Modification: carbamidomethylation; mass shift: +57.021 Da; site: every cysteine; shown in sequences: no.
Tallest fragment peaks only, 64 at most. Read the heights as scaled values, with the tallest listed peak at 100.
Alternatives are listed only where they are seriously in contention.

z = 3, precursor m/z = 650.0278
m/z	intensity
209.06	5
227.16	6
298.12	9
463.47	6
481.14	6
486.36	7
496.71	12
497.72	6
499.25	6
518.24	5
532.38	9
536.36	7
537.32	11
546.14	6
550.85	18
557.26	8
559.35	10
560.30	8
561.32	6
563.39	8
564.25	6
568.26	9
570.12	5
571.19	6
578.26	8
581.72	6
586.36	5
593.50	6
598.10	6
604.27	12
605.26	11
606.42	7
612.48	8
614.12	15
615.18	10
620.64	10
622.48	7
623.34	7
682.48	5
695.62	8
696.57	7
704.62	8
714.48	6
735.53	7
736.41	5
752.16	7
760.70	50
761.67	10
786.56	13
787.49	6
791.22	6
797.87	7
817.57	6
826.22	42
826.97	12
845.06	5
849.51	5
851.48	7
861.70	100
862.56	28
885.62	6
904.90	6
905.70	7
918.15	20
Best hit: [Delta:H(2)C(2)]-ISAMGAAIHNAVNIAEIVK (likely)
Neutral mass: 1947.062 Da
Ion assignments: [(227.16, "b2+"), (298.12, "b3+"), (486.36, "b5+"), (496.71, "b10++"), (532.38, "b11++"), (557.26, "b6+"), (559.35, "y5+"), (604.27, "y11++"), (760.70, "y15++"), (786.56, "y7+"), (787.49, "y7+ M+1"), (826.22, "y16++"), (861.70, "y17++"), (885.62, "y8+")]

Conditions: Source species: Trypanosoma cruzi Dm28c. The protease used was trypsin. Acquisition was done on LTQ Orbitrap XL ETD. Expect fragment mass errors of up to 0.5 m/z.